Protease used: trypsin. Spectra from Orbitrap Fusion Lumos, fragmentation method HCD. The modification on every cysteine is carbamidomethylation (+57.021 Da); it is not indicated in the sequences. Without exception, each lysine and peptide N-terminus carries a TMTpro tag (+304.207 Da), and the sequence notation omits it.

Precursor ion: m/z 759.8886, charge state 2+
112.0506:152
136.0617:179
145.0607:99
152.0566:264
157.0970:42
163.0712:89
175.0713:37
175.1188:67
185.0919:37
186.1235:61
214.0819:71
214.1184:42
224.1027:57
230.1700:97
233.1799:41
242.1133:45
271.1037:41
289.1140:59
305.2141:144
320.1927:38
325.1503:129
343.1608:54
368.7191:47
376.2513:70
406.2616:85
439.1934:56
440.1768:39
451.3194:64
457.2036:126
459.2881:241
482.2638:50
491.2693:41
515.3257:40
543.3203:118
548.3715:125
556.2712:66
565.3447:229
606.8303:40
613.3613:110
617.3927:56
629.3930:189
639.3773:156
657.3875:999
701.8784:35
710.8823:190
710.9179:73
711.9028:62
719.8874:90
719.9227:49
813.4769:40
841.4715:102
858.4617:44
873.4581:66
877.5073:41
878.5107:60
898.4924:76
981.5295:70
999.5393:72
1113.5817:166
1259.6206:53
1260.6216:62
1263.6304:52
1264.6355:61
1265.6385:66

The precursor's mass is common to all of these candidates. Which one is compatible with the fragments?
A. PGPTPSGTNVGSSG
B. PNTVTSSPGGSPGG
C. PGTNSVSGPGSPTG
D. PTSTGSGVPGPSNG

It is A, PGPTPSGTNVGSSG.

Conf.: 99%
Explained peaks: y2 +SG = 163.0712, b2 +PG = 459.2881, b4 +PT = 657.3875, b6 +PS = 841.4715, b7 +G = 898.4924, b8 +T = 999.5393, b9 +N = 1113.5817, y2-H2O = 145.0607, y4-H2O = 289.1140, b4-H2O = 639.3773, b8-H2O = 981.5295, a4 = 629.3930, a6 = 813.4769, int(PSG-H2O) = 224.1027, int(PSG) = 242.1133, int(TPSG) = 343.1608, int(PSGTN) = 457.2036, int(PSGTNV) = 556.2712, intact tag = 305.2141